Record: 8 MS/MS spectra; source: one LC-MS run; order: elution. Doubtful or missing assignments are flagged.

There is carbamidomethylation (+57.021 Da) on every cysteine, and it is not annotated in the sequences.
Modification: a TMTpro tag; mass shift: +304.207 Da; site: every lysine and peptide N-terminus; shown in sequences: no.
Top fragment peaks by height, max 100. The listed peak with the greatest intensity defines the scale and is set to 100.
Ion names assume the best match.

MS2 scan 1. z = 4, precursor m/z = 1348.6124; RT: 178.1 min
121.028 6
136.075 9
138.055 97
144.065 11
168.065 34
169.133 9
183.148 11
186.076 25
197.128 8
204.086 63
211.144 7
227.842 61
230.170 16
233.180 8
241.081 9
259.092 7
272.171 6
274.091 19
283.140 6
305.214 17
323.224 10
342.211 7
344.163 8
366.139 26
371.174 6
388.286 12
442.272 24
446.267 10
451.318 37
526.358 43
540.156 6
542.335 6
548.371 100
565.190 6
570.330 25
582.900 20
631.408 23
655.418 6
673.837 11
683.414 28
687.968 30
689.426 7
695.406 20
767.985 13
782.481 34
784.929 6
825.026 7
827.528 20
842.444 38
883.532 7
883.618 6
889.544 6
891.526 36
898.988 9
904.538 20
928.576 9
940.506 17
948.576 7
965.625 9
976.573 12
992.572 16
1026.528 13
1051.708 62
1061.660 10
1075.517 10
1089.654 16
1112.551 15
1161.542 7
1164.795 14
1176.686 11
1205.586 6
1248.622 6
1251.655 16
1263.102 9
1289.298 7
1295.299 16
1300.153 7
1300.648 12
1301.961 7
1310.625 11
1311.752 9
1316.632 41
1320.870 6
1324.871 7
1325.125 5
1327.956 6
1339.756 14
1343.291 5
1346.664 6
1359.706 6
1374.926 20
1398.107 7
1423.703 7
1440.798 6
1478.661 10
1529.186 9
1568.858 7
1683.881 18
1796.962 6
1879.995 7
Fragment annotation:
- 1051.708: y4
- 526.358: y4^2+
- 451.318: y1
- 782.481: b4
- 687.968: y7^2+
- 683.414: b3
- 570.330: b2
- 442.272: b1
- 1374.926: y7
- 582.900: y5^2+
- 305.214: cleaved tag
- 1164.795: y5
- 767.985: y8^2+
- 673.837: b9^2+
- 342.211: b3^2+
- 883.532: b5
- 371.174: int LCP
- 883.618: y2
- 655.418: a3
- 1346.664: b9
- 542.335: a2
Suggested sequence: HQIVTM[+15.9949]SNDVSEEES[+79.9663]EEEEEDS[+79.9663]DEEEVELCPILPAKK
Probability: 30%
Runners-up: HQIVTM[+15.9949]SNDVS[+79.9663]EEES[+79.9663]EEEEEDSDEEEVELCPILPAKK (confidence 30%); HQIVTM[+15.9949]SNDVS[+79.9663]EEESEEEEEDS[+79.9663]DEEEVELCPILPAKK (confidence 25%)
The site of the modification is ambiguous.
From protein: Nucleoplasmin-3 (NPM3, O75607)

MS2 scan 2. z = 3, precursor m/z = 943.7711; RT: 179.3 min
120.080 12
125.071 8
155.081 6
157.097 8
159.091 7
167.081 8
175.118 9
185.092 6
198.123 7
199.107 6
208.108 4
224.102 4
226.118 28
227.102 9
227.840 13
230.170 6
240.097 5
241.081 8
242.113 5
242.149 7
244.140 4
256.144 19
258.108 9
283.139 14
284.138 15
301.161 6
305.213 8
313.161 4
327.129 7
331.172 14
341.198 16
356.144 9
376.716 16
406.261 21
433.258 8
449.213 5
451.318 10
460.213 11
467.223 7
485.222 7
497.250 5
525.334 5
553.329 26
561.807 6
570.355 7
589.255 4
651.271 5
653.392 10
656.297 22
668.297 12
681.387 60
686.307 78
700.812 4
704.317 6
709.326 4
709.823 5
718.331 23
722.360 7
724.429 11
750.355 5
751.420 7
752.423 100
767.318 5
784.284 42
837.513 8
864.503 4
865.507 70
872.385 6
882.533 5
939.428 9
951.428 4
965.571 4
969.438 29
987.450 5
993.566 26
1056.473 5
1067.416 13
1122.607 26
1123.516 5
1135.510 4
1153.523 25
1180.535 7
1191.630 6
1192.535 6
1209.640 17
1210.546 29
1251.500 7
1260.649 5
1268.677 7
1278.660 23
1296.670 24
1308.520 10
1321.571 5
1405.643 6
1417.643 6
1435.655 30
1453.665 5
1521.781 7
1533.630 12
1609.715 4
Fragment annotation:
- 752.423: b4
- 686.307: y6-98
- 865.507: b5
- 681.387: b3
- 784.284: y6
- 1435.655: y13-98
- 969.438: y8-98
- 1210.546: y11-98
- 226.118: int PQ
- 993.566: b6
- 1122.607: b7
- 553.329: b2
- 1153.523: y10-98
- 1296.670: b9
- 718.331: y13-98^2+
- 1278.660: b9-18
- 406.261: b1
- 256.144: int PW-28
- 1209.640: b8
- 284.138: int PW
- 331.172: y3-98
- 283.139: int PQG
- 1067.416: y8
- 120.080: Imm-F
- 1533.630: y13
- 724.429: a4
- 460.213: y4-98
- 653.392: a3
- 1308.520: y11
- 258.108: int QE
- 227.102: int PE
- 356.144: int PEE
- 175.118: y1
- 167.081: int SP-18
- 157.097: int SP-28
- 837.513: a5
- 305.213: cleaved tag
- 159.091: Imm-W
- 242.149: int LQ
- 198.123: int PQ-28
- 1521.781: b11
- 1268.677: a9
- 1251.500: y10
- 485.222: y8-98^2+
- 467.223: int PQGPS
- 155.081: int GP
- 1191.630: b8-18
- 872.385: y7-98
- 185.092: int SP
- 199.107: int PE-28
- 767.318: y13^2+
- 525.334: a2
- 1056.473: y9-98
- 242.113: int GPS
- 240.097: int QE-18
- 244.140: y2-98
- 224.102: int GPS-18
- 589.255: y5-98
- 1609.715: y15-98
- 965.571: a6
Suggested sequence: TFQALQESSPQGPSPWPEESS[+79.9663]R
Probability: 85%
Runners-up: TFQALQESSPQGPSPWPEES[+79.9663]SR (confidence 15%)
The site of the modification is ambiguous.
From protein: Zinc finger and SCAN domain-containing protein 10 (ZSCAN10, Q96SZ4)

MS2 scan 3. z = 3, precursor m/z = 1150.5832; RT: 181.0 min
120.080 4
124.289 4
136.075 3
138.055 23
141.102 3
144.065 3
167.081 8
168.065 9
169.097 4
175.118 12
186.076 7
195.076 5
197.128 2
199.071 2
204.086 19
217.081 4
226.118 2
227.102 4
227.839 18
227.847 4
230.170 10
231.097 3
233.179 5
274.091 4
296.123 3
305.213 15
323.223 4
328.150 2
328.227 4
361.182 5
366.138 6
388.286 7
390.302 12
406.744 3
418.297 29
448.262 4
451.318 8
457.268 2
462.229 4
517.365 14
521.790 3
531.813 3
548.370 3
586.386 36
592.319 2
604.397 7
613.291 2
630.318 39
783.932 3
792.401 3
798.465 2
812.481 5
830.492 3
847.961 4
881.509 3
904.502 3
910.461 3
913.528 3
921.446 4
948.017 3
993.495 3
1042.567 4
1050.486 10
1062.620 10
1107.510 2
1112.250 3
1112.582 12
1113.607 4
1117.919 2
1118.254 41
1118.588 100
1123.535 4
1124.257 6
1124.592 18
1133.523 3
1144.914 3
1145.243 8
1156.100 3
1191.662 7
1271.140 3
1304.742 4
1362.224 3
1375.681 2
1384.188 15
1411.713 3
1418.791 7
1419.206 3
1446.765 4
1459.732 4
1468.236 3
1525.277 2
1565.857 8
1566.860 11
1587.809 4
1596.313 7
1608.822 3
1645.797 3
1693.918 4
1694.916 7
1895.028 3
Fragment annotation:
- 630.318: y6
- 586.386: b3-98
- 418.297: b1
- 305.213: cleaved tag
- 517.365: b2
- 175.118: y1
- 390.302: a1
- 1566.860: y11 isotope
- 1062.620: y7
- 1145.243: precursor-17^3+ isotope
- 1565.857: y11
- 1694.916: y12 isotope
- 1418.791: y10
- 1191.662: y8
- 361.182: y3
- 812.481: b5-98
- 1304.742: y9
- 1113.607: b8-98
- 1693.918: y12
- 462.229: y4
- 120.080: Imm-F
- 1042.567: b7-98
- 531.813: y7^2+
- 1144.914: precursor-17^3+
- 913.528: b6-98
- 993.495: b6-18
- 910.461: b5
- 613.291: y6-17
- 328.150: int PET
- 1117.919: precursor-98^3+
Suggested sequence: LVS[+79.9663]PETEASEESLQFNLEKPATGER
Probability: 95%
Runners-up: none
From protein: TP53-binding protein 1 (TP53BP1, Q12888)

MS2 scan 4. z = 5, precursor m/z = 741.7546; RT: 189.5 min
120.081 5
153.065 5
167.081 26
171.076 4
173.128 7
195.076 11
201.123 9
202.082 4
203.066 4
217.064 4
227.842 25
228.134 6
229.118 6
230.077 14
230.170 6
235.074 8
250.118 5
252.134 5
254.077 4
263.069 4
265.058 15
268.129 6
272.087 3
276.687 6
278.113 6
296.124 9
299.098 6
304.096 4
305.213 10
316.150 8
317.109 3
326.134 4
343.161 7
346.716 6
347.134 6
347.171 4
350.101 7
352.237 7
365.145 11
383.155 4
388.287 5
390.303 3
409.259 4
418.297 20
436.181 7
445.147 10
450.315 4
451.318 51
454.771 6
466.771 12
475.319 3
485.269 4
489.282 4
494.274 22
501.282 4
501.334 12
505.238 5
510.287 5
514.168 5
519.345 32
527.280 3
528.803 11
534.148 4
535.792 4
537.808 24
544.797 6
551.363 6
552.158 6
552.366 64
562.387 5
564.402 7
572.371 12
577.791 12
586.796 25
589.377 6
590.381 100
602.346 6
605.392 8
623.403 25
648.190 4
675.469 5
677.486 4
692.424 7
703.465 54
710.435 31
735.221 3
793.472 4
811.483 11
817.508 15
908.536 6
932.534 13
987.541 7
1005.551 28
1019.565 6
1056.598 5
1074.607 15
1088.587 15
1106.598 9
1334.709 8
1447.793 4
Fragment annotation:
- 590.381: b3
- 552.366: y2
- 703.465: b4
- 451.318: y1
- 519.345: b2
- 710.435: y4
- 623.403: y3
- 586.796: y8^2+
- 537.808: y8-98^2+
- 418.297: b1
- 1088.587: b8-18
- 265.058: int PS[+79.9663]
- 1074.607: y8-98
- 817.508: b5
- 230.077: int ND
- 932.534: b6
- 577.791: y8-18^2+
- 572.371: b3-18
- 501.334: b2-18
- 811.483: y5
- 305.213: cleaved tag
- 201.123: int SL
- 1106.598: b8
- 605.392: y3-18
- 316.150: int SLD
- 1334.709: b10
- 235.074: int SM[+15.9949]
- 692.424: y4-18
- 350.101: int SM[+15.9949]D
- 343.161: int LND
- 173.128: int SL-28
- 908.536: y6
- 454.771: y6^2+
- 229.118: int LD
- 276.687: y2^2+
- 1019.565: b7
- 346.716: y4-18^2+
- 228.134: int LN
- 299.098: int NDS-18
- 675.469: a4
- 562.387: a3
- 1447.793: b11
- 263.069: int M[+15.9949]D
- 202.082: int NS
- 793.472: y5-18
- 489.282: y7-98^2+
- 203.066: int DS
- 217.064: int SM[+15.9949]-18
- 317.109: int NDS
- 390.303: a1
Suggested sequence: LTALNDSSLDLSM[+15.9949]DSDNSM[+15.9949]SVPS[+79.9663]PTSATK
Probability: 99%
Runners-up: none
From protein: Poly(A) polymerase alpha (PAPOLA, P51003)

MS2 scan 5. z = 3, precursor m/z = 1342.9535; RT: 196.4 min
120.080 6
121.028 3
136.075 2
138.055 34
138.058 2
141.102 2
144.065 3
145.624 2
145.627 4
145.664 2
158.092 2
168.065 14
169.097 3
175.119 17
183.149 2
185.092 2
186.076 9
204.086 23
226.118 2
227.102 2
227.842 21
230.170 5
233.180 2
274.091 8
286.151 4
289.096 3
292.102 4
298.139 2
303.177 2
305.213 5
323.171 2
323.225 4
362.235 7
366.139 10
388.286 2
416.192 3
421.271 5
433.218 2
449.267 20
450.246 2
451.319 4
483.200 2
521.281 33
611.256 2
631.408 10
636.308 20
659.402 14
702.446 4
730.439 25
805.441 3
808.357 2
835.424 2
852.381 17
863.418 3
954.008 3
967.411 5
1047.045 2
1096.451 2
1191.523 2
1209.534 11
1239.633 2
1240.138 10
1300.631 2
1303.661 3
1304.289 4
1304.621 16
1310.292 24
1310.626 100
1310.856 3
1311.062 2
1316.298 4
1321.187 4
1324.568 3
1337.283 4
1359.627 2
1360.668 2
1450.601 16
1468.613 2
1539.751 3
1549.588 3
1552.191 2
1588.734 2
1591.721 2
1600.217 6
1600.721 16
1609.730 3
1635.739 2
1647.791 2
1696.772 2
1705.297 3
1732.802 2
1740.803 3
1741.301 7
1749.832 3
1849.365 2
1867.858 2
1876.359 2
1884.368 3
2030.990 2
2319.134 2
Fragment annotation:
- 1310.626: precursor-98^3+ isotope
- 521.281: y4
- 730.439: b5
- 1310.292: precursor-98^3+
- 636.308: y5
- 449.267: b2
- 852.381: y7
- 175.119: y1
- 1600.721: y30-98^2+ isotope
- 1450.601: y13-98
- 659.402: b4
- 1209.534: y10
- 1240.138: b22^2+
- 631.408: a4
- 1741.301: y33-98^2+ isotope
- 362.235: b1
- 120.080: Imm-F
- 1600.217: y30-98^2+
- 967.411: y8
- 305.213: cleaved tag
- 421.271: a2
- 702.446: a5
- 1337.283: precursor-17^3+
- 286.151: y2-17
- 805.441: b14^2+
- 289.096: int ACG
- 1324.568: y11
- 954.008: b17^2+
- 169.097: int AP
- 1740.803: y33-98^2+
- 303.177: y2
- 226.118: int APG
- 1635.739: y31-98^2+
- 141.102: int AP-28
- 298.139: int PAE
- 158.092: y1-17
- 1360.668: b25-98^2+
- 1096.451: y9
- 450.246: y3
- 323.171: int APGP
- 1047.045: b18^2+
- 185.092: int SP
- 433.218: y3-17
- 1191.523: y10-18
- 483.200: int PGPAC
Suggested sequence: GSPLAPGPACGALRPAEWGTLDGS[+79.9663]DLEDTDDAFQR
Probability: 95%
Runners-up: none
From protein: Isoform 6 of Spermatogenesis-associated protein 13 (SPATA13, Q96N96-6)

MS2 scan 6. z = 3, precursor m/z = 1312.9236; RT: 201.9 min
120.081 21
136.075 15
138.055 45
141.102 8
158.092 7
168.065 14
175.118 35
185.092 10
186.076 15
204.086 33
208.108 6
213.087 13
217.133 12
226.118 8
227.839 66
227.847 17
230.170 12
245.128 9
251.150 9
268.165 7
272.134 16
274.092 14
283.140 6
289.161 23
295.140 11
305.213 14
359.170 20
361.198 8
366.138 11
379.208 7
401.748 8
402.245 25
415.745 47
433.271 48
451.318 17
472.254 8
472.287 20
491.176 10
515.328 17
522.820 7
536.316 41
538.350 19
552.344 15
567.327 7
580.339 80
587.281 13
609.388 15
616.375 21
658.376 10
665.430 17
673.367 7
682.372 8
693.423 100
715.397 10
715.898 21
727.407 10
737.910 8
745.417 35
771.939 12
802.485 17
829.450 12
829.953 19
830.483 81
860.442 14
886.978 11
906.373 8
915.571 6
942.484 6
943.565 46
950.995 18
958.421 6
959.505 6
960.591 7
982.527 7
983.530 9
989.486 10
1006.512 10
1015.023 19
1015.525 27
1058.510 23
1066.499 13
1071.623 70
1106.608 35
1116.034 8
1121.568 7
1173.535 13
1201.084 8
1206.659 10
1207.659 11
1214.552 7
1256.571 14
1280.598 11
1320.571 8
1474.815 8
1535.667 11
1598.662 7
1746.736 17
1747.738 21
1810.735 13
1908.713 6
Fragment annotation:
- 693.423: b3
- 830.483: b4
- 580.339: b2
- 1071.623: b6
- 433.271: b1
- 415.745: b4^2+
- 943.565: b5
- 536.316: b6^2+
- 745.417: y6
- 175.118: y1
- 1015.525: b14^2+ isotope
- 402.245: y3
- 289.161: y2
- 1058.510: y9-98
- 120.081: Imm-F
- 616.375: y5
- 472.287: b5^2+
- 359.170: int PFN
- 1015.023: b14^2+
- 829.953: b11^2+ isotope
- 950.995: b13^2+
- 802.485: a4
- 515.328: y4
- 665.430: a3
- 272.134: y2-17
- 136.075: Imm-Y
- 552.344: a2
- 860.442: y7
- 305.213: cleaved tag
- 1810.735: y15-98
- 213.087: int PD
- 1173.535: y10-98
- 587.281: int PFNLD
- 771.939: b10^2+
- 829.450: b11^2+
- 217.133: int PF-28
- 491.176: int PDYD
- 989.486: y8
- 1006.512: b14-17^2+
- 715.397: b9^2+
- 185.092: int PD-28
- 658.376: b8^2+
- 727.407: y6-18
- 245.128: int PF
- 251.150: int IH
- 226.118: int QP
- 1320.571: y11-98
- 472.254: int PFNL
- 158.092: y1-17
- 379.208: int HIQ
- 1598.662: y13-98
- 942.484: b13-17^2+
- 1908.713: y15
- 915.571: a5
Suggested sequence: QFIHIQPFNLDNEQPDYDM[+15.9949]DS[+79.9663]EDETLLNR
Probability: 99%
Runners-up: none
From protein: Enhancer of polycomb homolog 2 (EPC2, Q52LR7)

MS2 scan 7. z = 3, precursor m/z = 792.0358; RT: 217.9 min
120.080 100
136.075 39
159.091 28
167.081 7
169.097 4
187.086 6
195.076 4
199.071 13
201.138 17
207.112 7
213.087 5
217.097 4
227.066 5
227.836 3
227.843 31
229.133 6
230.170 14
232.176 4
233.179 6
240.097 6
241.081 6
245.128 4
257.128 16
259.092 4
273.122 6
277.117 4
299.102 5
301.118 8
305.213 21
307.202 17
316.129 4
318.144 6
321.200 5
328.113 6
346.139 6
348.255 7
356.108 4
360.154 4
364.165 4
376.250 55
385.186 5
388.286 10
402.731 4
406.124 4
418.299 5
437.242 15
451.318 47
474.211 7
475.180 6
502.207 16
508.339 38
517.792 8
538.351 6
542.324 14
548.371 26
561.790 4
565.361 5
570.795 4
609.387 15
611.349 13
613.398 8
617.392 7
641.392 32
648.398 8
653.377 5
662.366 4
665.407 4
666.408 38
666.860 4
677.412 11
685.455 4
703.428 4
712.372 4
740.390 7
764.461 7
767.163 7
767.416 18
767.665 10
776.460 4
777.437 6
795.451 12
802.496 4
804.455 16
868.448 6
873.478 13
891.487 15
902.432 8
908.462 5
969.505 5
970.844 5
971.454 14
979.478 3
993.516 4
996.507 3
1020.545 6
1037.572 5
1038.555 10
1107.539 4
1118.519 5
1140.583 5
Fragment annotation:
- 120.080: Imm-F
- 376.250: b1
- 451.318: y1
- 136.075: Imm-Y
- 508.339: y2
- 666.408: y4
- 641.392: b4-98
- 305.213: cleaved tag
- 804.455: b5-98
- 609.387: y3
- 891.487: b6-98
- 971.454: b6-18
- 542.324: b3-98
- 795.451: y5
- 1038.555: b7-98
- 648.398: y4-18
- 902.432: b5
- 348.255: a1
- 777.437: y5-18
- 241.081: int EE-18
- 1140.583: y8-98
- 1118.519: b7-18
- 259.092: int EE
- 570.795: y8-98^2+
- 993.516: y7-98
Suggested sequence: APS[+79.9663]VYSFFS[+79.9663]EEGTGK
Probability: 99%
Runners-up: none
From protein: Zinc finger protein 106 (ZNF106, Q9H2Y7)

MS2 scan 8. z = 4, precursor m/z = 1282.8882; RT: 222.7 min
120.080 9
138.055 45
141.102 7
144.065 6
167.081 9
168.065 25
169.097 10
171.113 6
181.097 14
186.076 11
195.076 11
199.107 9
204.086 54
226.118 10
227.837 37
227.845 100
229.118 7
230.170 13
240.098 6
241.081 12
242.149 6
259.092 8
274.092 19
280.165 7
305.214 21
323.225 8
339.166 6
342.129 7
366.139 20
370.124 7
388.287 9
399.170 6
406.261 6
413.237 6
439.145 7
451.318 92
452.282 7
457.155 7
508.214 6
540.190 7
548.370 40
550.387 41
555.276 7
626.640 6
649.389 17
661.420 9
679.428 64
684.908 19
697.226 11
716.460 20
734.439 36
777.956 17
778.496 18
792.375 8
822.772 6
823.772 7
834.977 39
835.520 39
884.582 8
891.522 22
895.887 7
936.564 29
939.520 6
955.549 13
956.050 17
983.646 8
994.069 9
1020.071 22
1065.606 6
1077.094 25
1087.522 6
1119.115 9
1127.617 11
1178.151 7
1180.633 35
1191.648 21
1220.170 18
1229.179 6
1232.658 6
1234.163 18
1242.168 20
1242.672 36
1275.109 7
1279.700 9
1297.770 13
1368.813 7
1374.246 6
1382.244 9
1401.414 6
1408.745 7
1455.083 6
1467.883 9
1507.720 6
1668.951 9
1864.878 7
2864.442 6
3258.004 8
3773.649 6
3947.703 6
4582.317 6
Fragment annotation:
- 451.318: y1
- 679.428: y3
- 550.387: y2
- 835.520: y5
- 834.977: b10^2+
- 734.439: b8^2+
- 1242.672: b17^2+ isotope
- 1180.633: y8
- 936.564: y6
- 1077.094: b14^2+
- 1020.071: b13^2+
- 891.522: b11^2+
- 305.214: cleaved tag
- 1191.648: b16^2+
- 1242.168: b17^2+
- 684.908: b7^2+
- 778.496: y4
- 777.956: b9^2+
- 956.050: b12^2+ isotope
- 649.389: b6^2+
- 181.097: int TP-18
- 1297.770: b6
- 955.549: b12^2+
- 241.081: int EE-18
- 1127.617: b15^2+
- 1467.883: b8
- 120.080: Imm-F
- 661.420: y3-18
- 1668.951: b10
- 1382.244: b20-17^2+
- 199.107: int TP
- 1279.700: y9
- 259.092: int EE
- 884.582: b2
- 983.646: b3
- 555.276: int PTVQE
- 452.282: b1
- 1368.813: b7
- 229.118: int EV
- 1864.878: y14-98
- 1408.745: y10
- 171.113: int AV
- 242.149: int IQ
- 1065.606: y7
Suggested sequence: FKVQGEAVSNIQENTQTPTVQEES[+79.9663]EEEEVDETGVEVK
Probability: 75%
Runners-up: FKVQGEAVSNIQENTQTPT[+79.9663]VQEESEEEEVDETGVEVK (confidence 20%)
The site of the modification is ambiguous.
From protein: Nascent polypeptide-associated complex subunit alpha (NACA, Q13765)

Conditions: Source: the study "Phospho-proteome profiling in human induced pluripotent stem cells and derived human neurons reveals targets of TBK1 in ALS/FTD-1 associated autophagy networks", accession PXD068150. Derived from Homo sapiens. Conditions of this sample: method: TMTpro 18-plex, Orbitrap HCD MS2. Digestion of the proteins employed trypsin. The peptide ions were fragmented by HCD.